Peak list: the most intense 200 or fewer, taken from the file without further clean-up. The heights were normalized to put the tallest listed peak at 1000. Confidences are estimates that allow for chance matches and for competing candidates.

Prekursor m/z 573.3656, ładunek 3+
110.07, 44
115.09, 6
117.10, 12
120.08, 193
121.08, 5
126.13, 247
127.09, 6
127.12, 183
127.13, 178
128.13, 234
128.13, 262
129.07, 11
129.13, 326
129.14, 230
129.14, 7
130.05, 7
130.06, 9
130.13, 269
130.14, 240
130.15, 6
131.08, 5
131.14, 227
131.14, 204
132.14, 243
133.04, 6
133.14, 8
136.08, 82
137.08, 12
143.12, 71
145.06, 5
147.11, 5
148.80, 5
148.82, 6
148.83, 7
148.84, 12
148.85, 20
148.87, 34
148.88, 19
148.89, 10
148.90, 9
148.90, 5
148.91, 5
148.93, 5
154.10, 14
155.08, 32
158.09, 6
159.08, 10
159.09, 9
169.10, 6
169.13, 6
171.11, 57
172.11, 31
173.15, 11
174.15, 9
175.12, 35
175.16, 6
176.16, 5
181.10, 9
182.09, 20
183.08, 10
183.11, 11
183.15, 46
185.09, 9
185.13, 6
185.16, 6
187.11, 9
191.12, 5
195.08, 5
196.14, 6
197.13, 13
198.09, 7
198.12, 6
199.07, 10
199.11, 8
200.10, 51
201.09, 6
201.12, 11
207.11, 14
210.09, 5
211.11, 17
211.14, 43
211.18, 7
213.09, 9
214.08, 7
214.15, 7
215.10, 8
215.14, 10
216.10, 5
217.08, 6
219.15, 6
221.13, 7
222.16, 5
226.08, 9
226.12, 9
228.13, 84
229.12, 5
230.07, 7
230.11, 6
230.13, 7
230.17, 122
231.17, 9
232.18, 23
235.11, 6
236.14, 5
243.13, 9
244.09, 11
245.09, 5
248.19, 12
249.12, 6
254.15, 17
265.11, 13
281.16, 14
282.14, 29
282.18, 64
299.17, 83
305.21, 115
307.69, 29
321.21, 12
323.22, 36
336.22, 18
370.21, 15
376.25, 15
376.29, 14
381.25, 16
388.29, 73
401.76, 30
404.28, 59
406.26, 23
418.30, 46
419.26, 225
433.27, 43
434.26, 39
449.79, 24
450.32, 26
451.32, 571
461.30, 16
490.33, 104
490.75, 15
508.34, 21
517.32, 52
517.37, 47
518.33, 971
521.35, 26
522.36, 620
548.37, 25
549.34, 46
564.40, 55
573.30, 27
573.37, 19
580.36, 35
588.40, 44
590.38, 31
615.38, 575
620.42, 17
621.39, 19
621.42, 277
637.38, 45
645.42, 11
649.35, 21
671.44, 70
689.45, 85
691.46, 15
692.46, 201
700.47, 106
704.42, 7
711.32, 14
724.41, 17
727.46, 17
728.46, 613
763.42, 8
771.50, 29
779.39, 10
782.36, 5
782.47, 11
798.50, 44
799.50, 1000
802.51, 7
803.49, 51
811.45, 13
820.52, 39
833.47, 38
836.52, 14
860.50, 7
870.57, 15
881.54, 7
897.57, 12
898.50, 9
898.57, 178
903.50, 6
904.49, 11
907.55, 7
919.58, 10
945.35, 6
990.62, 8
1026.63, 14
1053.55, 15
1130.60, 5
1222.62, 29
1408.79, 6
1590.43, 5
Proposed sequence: [TMTpro]-NVPIAVQAVAK[TMTpro] - very high, 99%
Modified residues: a TMTpro tag on the N-terminus and a TMTpro tag on K11 | Chemical formula: C66[13C]14H138N16[15N]4O20 | Calculated mass: 1717.0747 Da | Mass error: +0.1 ppm | Share of listed intensity explained: 77% | From protein: Prostaglandin G/H synthase 2 (Ptgs2, Q05769) | Residues: 425-435 | Protein's organism: Mus musculus | Precursor neutral mass: 1717.075 Da | Order taken from the database: none
Ion assignments: 126.13: reporter, 127.12: reporter, 127.13: reporter, 128.13: reporter, 128.13: reporter, 129.13: reporter, 129.14: reporter, 129.14: reporter, 130.13: reporter, 130.14: reporter, 130.15: reporter, 131.14: reporter, 131.14: reporter, 132.14: reporter, 133.14: reporter, 143.12: internal AV-CO, 169.13: internal VP-CO, 171.11: internal AV, 172.11: internal QA-CO, 183.15: internal PI-CO, 185.13: internal IA, 197.13: internal VP, 200.10: internal QA, 211.14: internal PI, 228.13: internal VQ, 282.18: internal PIA, 299.17: internal AVQ, 305.21: whole tag, 370.21: internal AVQA, 381.25: internal VPIA, 419.26: b1, 451.32: y1, 490.33: a2, 518.33: b2, 522.36: y2, 573.37: precursor^3+, 615.38: b3, 621.42: y3, 692.46: y4, 700.47: a4, 728.46: b4, 771.50: a5, 782.47: b5-NH3, 799.50: b5, 803.49: y5-NH3, 820.52: y5, 870.57: a6, 881.54: b6-NH3, 898.57: b6, 919.58: y6, 990.62: y7, 1026.63: b7

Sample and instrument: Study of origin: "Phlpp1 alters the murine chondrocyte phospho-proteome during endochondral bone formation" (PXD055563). The sample is from Mus musculus. Sample details: material: chondrocytes; extract: total protein (unenriched); fraction: 04. The peptides come from proteins digested with trypsin. The mass spectrometer was Orbitrap Fusion Lumos.